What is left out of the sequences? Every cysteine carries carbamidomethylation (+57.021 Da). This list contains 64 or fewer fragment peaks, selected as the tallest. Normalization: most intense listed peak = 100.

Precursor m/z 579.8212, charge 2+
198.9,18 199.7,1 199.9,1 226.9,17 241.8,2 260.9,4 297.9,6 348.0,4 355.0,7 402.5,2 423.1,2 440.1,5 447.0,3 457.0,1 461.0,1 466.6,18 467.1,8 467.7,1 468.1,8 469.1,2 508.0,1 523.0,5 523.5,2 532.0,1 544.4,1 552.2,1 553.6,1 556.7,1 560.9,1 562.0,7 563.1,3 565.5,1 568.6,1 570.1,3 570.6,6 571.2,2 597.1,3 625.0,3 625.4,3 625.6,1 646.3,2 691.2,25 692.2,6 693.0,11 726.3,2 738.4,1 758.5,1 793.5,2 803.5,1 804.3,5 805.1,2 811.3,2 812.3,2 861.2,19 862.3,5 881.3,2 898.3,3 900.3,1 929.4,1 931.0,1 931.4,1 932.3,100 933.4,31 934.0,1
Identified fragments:
932.3	y10
933.4	y10+i
691.2	y7
861.2	y9
466.6	y10^2
198.9	a2
226.9	b2
468.1	b5
562.0	y6
355.0	b4
692.2	y7+i
570.6	p-H2O^2
297.9	b3
862.3	y9+i
804.3	y8
440.1	a5
260.9	y3
348.0	y4
447.0	y5
597.1	b6
898.3	b9
563.1	y6+i
811.3	b8
469.1	b5+i
805.1	y8+i
Candidate sequences:
1. LIAGLEDVSGGK (prob. 99%)
Mods: none
Monoisotopic mass: 1157.6292 Da
Error: -1.2 ppm
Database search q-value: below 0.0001
Stretches of unproven order: G10-K12

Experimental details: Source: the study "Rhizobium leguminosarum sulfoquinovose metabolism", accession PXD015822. Sample origin: Rhizobium cf. leguminosarum. Recorded for this sample: material: whole cell lysate; treatment: sulfoquinovose. Cleaved with trypsin. These are CID spectra acquired on LTQ Orbitrap Elite. Fragment tolerance: 0.5 m/z.